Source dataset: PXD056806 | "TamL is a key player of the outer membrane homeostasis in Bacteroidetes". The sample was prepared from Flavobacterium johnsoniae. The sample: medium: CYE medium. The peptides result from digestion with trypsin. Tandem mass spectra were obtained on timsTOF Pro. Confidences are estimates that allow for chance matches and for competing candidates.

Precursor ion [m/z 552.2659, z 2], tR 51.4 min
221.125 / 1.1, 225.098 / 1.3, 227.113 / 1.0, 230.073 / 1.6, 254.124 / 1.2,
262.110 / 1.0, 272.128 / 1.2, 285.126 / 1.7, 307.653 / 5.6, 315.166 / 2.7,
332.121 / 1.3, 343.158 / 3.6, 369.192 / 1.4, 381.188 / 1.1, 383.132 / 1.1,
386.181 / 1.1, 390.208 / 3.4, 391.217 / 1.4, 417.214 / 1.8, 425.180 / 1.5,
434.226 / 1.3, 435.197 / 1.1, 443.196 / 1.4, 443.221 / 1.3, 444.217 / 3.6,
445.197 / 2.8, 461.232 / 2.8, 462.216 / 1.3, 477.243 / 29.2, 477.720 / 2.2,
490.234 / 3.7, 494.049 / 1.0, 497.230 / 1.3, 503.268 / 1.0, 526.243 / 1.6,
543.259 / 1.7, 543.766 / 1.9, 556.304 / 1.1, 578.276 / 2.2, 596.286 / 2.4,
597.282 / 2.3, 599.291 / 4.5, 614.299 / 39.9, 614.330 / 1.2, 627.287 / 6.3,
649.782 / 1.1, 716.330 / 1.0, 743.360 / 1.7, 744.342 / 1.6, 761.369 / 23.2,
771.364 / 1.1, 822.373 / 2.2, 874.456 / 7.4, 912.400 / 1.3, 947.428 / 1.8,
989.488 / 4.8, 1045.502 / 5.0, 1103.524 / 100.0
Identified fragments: 225.098 -> HS internal, 230.073 -> b3, 307.653 -> y5++, 315.166 -> a4, 343.158 -> b4, 381.188 -> y6++, 390.208 -> y3, 477.243 -> y4, 490.234 -> b5, 543.259 -> precursor-H2O++, 543.766 -> precursor-H2O++ 13C, 596.286 -> y5-H2O, 597.282 -> y5-NH3, 599.291 -> a6, 614.299 -> y5, 627.287 -> b6, 743.360 -> y6-H2O, 744.342 -> y6-NH3, 761.369 -> y6, 874.456 -> y7, 912.400 -> b9-NH3, 989.488 -> y8, 1103.524 -> precursor
Sequence: GGDLFHSTNR, 99%
Calculated monoisotopic mass: 1102.5156 Da | Mass error: +1.5 ppm | Share of listed intensity explained: 82% | Bond coverage: 6 of 9 | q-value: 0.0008 | Precursor neutral mass: 1102.517 Da | Termini: one end was not made by the enzyme